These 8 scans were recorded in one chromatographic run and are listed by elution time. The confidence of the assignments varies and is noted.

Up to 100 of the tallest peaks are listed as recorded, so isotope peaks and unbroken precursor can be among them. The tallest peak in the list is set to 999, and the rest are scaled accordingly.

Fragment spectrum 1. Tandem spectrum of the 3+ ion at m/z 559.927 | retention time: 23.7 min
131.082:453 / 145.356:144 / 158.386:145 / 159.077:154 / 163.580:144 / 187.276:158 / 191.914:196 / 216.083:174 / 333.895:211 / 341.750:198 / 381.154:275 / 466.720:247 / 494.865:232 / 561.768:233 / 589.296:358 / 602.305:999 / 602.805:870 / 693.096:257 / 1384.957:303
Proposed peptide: SANSDPNTSSKPESTR (0.60)
What each peak is: 131.082 (a2) | 159.077 (b2) | 589.296 (y5) | 602.305 (y11 2+) | 602.805 (y11 2+ isotope)

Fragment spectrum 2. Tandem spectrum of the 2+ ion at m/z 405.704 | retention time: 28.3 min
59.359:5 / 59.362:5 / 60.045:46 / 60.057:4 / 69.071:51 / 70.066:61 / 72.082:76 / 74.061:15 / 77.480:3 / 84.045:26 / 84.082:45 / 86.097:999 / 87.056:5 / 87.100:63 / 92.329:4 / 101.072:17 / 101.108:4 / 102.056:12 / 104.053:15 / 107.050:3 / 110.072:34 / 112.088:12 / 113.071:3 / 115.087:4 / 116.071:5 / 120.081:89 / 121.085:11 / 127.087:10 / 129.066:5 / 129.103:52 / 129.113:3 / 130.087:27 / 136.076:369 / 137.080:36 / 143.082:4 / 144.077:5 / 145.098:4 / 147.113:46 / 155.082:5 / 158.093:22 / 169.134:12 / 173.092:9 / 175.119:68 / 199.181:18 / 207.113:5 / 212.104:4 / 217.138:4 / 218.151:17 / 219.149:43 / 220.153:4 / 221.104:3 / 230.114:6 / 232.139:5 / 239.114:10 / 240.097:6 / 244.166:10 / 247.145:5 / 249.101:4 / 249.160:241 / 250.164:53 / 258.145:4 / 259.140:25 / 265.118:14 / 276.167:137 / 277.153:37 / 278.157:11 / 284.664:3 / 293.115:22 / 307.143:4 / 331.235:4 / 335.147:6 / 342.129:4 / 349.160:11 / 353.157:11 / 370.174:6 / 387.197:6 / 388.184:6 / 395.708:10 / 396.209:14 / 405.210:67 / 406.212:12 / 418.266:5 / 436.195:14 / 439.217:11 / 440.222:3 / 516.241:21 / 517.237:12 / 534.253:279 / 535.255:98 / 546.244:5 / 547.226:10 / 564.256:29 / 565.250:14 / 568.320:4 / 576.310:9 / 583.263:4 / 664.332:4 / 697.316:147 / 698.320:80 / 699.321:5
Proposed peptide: no peptide assigned

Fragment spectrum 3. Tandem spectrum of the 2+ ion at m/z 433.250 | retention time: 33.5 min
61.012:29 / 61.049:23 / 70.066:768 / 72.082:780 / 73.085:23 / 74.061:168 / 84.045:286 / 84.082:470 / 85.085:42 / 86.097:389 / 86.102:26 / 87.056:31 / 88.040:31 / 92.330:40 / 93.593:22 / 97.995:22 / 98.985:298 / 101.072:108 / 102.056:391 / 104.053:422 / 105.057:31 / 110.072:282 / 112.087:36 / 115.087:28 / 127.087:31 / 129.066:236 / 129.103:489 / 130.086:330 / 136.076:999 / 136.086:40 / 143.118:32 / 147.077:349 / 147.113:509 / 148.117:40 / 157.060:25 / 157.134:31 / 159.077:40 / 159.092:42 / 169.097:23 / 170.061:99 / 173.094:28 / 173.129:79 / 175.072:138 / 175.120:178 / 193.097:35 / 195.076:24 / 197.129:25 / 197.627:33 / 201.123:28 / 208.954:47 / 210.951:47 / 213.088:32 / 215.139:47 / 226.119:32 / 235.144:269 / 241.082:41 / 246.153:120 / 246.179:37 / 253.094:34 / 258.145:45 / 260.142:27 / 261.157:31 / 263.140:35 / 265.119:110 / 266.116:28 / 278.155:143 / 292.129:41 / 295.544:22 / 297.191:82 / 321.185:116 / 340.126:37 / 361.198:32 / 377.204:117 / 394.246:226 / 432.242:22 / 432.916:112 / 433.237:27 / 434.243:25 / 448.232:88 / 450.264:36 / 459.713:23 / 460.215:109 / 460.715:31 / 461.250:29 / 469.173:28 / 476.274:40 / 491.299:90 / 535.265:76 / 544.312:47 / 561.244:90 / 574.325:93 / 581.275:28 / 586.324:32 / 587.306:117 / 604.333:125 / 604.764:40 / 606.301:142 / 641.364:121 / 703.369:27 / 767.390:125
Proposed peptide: no peptide assigned
Seems to contain ions of: KPAPPPAPPQATK (3+), giving 147.113 (y1) | 297.191 (b3) | 394.246 (b4) | 491.299 (b5) | 544.312 (y5) | 641.364 (y6)

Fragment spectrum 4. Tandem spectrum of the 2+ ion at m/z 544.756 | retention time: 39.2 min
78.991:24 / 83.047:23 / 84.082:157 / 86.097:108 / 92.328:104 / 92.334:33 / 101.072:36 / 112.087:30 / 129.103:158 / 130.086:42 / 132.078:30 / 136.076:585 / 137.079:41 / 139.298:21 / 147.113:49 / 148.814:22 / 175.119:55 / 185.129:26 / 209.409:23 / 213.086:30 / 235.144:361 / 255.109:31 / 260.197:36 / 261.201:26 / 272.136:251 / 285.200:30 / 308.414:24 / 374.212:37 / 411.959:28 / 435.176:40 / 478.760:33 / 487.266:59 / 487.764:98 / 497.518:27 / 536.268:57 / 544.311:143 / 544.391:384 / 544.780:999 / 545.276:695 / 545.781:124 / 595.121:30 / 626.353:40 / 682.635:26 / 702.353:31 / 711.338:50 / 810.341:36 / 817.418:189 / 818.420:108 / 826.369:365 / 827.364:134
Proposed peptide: no reliable match

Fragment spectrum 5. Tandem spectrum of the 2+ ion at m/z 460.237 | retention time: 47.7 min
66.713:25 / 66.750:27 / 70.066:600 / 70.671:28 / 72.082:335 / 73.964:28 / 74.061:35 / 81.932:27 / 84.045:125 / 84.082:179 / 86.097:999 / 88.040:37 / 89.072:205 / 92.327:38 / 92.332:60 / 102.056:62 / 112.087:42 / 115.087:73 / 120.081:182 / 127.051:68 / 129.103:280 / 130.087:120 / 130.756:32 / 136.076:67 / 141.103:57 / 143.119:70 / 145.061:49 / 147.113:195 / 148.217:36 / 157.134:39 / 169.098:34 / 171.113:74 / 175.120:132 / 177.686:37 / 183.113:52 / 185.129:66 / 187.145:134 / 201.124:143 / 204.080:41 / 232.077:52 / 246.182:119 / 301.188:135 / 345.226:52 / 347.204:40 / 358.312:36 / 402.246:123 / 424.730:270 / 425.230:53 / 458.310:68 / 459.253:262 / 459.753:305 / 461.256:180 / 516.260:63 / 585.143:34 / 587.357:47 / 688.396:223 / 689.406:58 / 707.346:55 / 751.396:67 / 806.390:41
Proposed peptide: AC[+57.0215]TELGIR (0.75)
What each peak is: 74.061 (immonium T) | 84.045 (immonium E-H2O) | 86.097 (immonium L/I) | 102.056 (immonium E) | 112.087 (immonium R-NH3) | 175.120 (y1) | 204.080 (a2) | 232.077 (b2) | 345.226 (y3) | 458.310 (y4) | 587.357 (y5) | 688.396 (y6)

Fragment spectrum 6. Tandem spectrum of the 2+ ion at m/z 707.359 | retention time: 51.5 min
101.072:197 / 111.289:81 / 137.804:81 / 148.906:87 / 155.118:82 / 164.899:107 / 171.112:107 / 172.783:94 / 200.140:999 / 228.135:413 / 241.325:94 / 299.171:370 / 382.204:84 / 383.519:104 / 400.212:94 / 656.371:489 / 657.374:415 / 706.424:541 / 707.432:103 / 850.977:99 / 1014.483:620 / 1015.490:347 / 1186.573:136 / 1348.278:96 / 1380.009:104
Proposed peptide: none found

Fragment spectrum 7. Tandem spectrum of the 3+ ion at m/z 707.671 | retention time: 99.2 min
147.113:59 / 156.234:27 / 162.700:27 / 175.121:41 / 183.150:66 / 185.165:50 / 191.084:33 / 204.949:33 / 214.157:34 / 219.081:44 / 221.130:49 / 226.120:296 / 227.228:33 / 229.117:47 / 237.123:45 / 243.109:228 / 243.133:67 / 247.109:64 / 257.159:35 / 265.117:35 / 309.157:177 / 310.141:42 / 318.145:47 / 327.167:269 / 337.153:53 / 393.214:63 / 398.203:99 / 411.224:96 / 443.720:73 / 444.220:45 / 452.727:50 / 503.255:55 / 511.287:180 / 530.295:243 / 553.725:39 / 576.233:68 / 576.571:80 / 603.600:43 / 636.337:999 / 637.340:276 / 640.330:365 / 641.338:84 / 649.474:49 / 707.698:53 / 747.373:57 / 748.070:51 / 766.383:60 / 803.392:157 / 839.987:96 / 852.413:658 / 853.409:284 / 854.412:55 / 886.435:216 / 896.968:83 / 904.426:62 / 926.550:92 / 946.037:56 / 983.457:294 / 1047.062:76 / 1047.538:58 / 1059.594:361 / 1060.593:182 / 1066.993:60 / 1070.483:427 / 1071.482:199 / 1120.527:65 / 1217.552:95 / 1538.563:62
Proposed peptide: unassigned

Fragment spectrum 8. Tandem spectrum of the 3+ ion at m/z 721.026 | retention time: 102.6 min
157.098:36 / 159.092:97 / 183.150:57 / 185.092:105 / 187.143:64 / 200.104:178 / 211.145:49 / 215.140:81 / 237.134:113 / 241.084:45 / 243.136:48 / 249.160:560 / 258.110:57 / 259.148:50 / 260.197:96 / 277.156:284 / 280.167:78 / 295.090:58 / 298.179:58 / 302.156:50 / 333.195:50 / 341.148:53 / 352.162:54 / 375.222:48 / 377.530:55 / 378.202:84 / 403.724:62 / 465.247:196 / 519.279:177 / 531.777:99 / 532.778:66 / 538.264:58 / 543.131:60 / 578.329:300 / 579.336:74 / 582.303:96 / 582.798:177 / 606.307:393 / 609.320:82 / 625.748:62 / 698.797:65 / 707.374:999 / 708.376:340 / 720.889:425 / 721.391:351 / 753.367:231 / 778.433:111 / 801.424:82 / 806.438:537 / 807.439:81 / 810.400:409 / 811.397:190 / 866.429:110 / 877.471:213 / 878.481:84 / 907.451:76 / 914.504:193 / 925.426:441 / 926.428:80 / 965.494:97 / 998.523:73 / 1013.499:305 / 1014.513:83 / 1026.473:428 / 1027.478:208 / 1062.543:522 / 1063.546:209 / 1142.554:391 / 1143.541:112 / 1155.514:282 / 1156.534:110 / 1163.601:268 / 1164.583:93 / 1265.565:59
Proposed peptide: no peptide assigned
Seems to contain ions of: YITPDQLADLYK (2+), giving 277.156 (b2) | 378.202 (b3) | 609.320 (y5) | 965.494 (y8) | 1062.543 (y9) | 1163.601 (y10)

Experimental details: The sample material stems from Mus musculus. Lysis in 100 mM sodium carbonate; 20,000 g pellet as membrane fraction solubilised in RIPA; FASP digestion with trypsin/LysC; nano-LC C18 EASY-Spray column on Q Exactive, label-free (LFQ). Experimental condition: strain: F9; tumor type: teratocarcinoma; extract: membrane-enriched fraction. The digesting enzyme was trypsin. The mass spectrometer used was Q Exactive, with HCD as the fragmentation method.